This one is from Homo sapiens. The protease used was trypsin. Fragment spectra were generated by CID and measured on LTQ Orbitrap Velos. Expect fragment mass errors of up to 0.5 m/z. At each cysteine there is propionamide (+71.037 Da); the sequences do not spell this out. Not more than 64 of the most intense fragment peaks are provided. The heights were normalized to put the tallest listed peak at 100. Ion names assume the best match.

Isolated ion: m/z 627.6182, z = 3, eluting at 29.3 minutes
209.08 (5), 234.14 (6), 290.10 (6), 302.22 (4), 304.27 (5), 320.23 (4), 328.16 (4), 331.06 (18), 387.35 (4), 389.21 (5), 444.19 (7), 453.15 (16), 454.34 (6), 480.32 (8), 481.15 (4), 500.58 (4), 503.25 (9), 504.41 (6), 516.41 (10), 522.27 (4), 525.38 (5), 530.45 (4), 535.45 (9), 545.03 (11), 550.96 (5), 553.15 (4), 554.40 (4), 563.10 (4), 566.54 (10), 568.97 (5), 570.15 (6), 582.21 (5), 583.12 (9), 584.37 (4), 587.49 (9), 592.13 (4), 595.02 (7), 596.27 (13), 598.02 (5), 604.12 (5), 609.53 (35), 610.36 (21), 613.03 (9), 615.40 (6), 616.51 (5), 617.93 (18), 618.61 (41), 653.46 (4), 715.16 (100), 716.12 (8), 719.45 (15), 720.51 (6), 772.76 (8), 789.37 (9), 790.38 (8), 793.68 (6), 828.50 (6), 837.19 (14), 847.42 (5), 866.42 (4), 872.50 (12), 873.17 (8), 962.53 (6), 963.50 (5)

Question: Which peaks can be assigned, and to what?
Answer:
- y2 +ER, 304.27
- y7++, 480.32
- y8++ +E, 545.03
- y11++ +PQD, 715.16
- y13++ +ED, 837.19
- y14++ +A, 872.50
- b2 +HA, 209.08
- b4 +ED, 453.15
- b13++, 789.37
- b3-H2O, 320.23
- b4 isotope, 454.34

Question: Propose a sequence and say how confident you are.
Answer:
1. HAEDPQDEQERIEER - 0.99

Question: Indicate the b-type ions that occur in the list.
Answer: b2, b4 and b13.

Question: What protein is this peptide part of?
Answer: Ankyrin-2 (ANK2, Q01484), residues 3558 to 3572.

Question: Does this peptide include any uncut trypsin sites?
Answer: n = 1; after R11.

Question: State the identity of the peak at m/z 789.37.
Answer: m/z 789.37: b13++, the first 13 residues (HAEDPQDEQERIE), charge 2+.